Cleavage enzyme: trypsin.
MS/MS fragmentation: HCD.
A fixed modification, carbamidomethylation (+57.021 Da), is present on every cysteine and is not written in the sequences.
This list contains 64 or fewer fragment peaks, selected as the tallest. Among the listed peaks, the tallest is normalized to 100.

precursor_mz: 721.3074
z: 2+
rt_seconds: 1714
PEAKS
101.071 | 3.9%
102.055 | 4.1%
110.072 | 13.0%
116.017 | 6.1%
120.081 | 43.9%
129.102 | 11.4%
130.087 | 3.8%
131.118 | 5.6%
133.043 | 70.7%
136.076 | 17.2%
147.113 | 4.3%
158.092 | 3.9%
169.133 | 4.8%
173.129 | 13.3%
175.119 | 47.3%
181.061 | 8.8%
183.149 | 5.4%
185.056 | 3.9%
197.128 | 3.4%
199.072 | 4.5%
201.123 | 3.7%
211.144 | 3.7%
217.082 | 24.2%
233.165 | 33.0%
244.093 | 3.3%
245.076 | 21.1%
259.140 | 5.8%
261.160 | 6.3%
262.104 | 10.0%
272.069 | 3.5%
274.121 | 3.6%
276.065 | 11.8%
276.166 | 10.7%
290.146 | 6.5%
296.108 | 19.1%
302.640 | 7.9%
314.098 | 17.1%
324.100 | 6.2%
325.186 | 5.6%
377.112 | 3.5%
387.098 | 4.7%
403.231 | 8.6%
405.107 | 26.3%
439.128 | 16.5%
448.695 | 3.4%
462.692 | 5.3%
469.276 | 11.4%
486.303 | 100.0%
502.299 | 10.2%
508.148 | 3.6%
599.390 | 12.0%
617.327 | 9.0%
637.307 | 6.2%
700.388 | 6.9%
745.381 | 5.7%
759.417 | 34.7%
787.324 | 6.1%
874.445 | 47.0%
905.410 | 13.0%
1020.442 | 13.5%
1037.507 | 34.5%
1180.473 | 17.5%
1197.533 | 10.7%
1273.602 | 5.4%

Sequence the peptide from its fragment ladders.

From precursor m/z 721.3074 and charge 2+, the neutral mass comes to 1440.600 Da.

y series read C-terminus first; origin at water plus a proton (19.018):
y1 175.119: +156.101 = R
y2 276.166: +101.047 = T
y4 486.303: +210.137 = tentatively L/I + P, order unknown
y5 599.390: +113.087 = L/I
y6 759.417: +160.027 = C(+57.02)
y7 874.445: +115.028 = D
y8 1037.507: +163.062 = Y
y9 1197.533: +160.026 = C(+57.02)
Difference between MH+ and the last y ion: 244.07 = tentatively D + E, or M(+15.99) + P, order unknown

The b series is read from the N-terminus and starts from a proton (1.007):
b2 245.076: +244.069 = tentatively D + E, or M(+15.99) + P, order unknown
b3 405.107: +160.031 = C(+57.02)

Sequence with mass gaps: [244.069 Da]CYDCL[210.137 Da]TR. Any L could be I.

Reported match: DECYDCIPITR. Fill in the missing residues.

244.069: DE, 244.070 by calculation
210.137: PI, 210.137 by calculation
Total: 1440.601 Da calculated, 1440.600 Da from the precursor.

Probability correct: 99%
Ions assigned: 486.303 -> y4; 133.043 -> immonium C(cam); 175.119 -> y1; 874.445 -> y7; 759.417 -> y6; 1037.507 -> y8; 405.107 -> b3; 217.082 -> a2; 245.076 -> b2; 296.108 -> internal CY-CO; 136.076 -> immonium Y; 439.128 -> internal CYD; 599.390 -> y5; 276.065 -> internal DC; 469.276 -> y4-NH3; 276.166 -> y2; 1197.533 -> y9; 324.100 -> internal CY; 259.140 -> y2-NH3; 183.149 -> internal IP-CO; 387.098 -> b3-H2O; 102.055 -> immonium E; 158.092 -> y1-NH3; 211.144 -> internal IP; 274.121 -> internal CI; 377.112 -> a3
Further peaks fit a co-eluting peptide: FLCDCQDVLDR [z=2] - 261.160 -> b2; 290.146 -> y2; 403.231 -> y3; 502.299 -> y4; 617.327 -> y5; 745.381 -> y6; 905.410 -> y7; 1020.442 -> y8; 1180.473 -> y9